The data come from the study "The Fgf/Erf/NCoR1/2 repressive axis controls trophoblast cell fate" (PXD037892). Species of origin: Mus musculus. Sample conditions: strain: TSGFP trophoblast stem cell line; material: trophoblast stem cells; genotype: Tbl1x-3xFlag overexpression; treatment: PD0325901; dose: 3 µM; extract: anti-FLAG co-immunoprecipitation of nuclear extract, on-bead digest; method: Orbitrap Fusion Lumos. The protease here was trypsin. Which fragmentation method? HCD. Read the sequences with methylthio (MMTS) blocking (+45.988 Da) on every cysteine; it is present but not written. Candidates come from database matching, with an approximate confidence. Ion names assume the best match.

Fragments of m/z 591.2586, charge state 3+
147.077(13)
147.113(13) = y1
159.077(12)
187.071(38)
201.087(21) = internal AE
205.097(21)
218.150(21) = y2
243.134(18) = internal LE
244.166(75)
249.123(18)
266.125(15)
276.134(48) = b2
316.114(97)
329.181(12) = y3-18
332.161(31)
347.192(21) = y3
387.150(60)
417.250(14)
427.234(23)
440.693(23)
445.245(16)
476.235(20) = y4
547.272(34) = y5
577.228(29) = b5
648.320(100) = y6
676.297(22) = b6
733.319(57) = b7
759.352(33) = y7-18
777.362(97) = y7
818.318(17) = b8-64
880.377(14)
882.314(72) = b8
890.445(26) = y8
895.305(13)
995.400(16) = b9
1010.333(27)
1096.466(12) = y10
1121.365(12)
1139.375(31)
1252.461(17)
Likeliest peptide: KM[Oxidation]EDGVGCLETAEEAK, 99%
Molecular formula: C70H118N18O29S3; Precursor mass error: +3.7 ppm; Precursor neutral mass: 1770.754 Da; Stretches of unproven order: K1-M2, E3-G5